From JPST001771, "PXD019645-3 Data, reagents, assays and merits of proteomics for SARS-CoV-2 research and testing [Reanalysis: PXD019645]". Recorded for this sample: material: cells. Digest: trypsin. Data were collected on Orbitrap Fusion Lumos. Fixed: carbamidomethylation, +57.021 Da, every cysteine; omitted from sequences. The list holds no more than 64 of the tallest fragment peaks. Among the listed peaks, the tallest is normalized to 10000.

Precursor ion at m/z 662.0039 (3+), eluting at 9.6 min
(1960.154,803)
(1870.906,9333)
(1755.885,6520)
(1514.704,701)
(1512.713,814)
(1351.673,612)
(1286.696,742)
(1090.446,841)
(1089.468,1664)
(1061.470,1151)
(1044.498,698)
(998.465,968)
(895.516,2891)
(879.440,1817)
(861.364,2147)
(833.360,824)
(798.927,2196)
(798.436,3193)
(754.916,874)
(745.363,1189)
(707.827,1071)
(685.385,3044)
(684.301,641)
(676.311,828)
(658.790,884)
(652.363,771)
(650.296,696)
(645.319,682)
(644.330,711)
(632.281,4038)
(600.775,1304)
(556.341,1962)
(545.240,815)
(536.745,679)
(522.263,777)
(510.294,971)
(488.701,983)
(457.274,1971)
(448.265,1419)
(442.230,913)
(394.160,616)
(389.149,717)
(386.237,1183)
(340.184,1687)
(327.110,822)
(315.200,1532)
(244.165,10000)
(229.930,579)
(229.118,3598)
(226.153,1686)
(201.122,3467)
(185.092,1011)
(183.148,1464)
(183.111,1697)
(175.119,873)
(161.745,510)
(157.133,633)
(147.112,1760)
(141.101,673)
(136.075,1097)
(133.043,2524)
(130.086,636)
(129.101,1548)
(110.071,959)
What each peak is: y1-H2O+ (129.101) | y1-NH3+ (130.086) | imm. C(cam) (133.043) | y1+ (147.112) | int PS (185.092) | a2+ (201.122) | y2-H2O+ (226.153) | b2+ (229.118) | y2+ (244.165) | y3+ (315.200) | int PLE (340.184) | y4+ (386.237) | b3+ (389.149) | y9++ (448.265) | y5+ (457.274) | b9++ (545.240) | y6+ (556.341) | int PSCPLE (684.301) | y7+ (685.385) | b6+ (745.363) | y14++ (754.916) | y15++ (798.436) | y9+ (895.516) | b9+ (1089.468) | y16+ (1755.885) | y17+ (1870.906)
Assignment: LDCSLRPSCPLEVAAAPK, confident
Modifications: only the fixed ones
Formula: C84H142N24O27S2
Calculated mass: 1982.9918 Da
Precursor mass error: -1.0 ppm
Share of listed intensity explained: 63%
Backbone bonds with an ion: 13 of 17
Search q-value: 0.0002
Observed mass: 1982.990 Da
Order not fixed by the main ion series: L5-R6, P7-C9, P10-L11